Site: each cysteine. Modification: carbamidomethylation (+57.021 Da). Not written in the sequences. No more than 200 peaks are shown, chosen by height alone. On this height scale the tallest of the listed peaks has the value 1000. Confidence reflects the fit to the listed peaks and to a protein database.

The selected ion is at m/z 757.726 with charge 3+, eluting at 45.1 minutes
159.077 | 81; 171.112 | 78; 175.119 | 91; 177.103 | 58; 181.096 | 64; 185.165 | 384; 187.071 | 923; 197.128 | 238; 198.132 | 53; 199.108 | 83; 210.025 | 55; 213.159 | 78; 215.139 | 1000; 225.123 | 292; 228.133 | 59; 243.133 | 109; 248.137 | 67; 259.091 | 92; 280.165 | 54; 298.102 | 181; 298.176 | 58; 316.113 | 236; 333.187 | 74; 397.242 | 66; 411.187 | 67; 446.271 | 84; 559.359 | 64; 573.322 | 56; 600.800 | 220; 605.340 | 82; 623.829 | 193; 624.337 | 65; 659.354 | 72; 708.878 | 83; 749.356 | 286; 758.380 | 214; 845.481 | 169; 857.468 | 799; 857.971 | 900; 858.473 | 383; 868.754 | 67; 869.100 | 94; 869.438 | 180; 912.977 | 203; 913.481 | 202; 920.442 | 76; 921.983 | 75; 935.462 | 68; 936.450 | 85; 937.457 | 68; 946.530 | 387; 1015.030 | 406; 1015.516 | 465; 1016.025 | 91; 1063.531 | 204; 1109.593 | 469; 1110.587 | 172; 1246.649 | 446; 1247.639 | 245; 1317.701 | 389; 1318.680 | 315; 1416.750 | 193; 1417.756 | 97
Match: ELGEEPTVVAHYTGTQLLGTR
Match confidence: 0.99
Modifications: none
Bond coverage: 13 of 20
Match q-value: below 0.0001
Species: Amycolatopsis mediterranei
Observed mass: 2270.156 Da
Matched peaks:
m/z 175.119: y1
m/z 333.187: y3
m/z 446.271: y4
m/z 559.359: y5
m/z 845.481: y8
m/z 946.530: y9
m/z 1109.593: y10
m/z 1246.649: y11
m/z 623.829: y11 2+
m/z 1317.701: y12
m/z 659.354: y12 2+
m/z 1416.750: y13
m/z 708.878: y13 2+
m/z 857.468: y16 2+
m/z 921.983: y17 2+
m/z 1015.030: y19 2+
m/z 243.133: b2
m/z 912.977: y17-H2O 2+
m/z 225.123: b2-H2O
m/z 411.187: b4-H2O
m/z 215.139: a2
m/z 159.077: internal TG
m/z 171.112: internal LG
m/z 181.096: internal PT-H2O
m/z 187.071: internal GE
m/z 199.108: internal PT
m/z 259.091: internal EE
m/z 280.165: internal PTV-H2O
m/z 298.102: internal GEE-H2O
m/z 298.176: internal PTV
m/z 316.113: internal GEE
m/z 397.242: internal PTVV
m/z 605.340: internal PTVVAH
m/z 857.971: y16 2+ 13C
m/z 858.473: y16 2+ 13C2
m/z 913.481: y17-H2O 2+ 13C
m/z 1110.587: y10 13C
m/z 1417.756: y13 13C

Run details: Organism(s): Amycolatopsis mediterranei S699. The sample: material: cells. The enzyme used for digestion was trypsin. MS instrument: Q Exactive.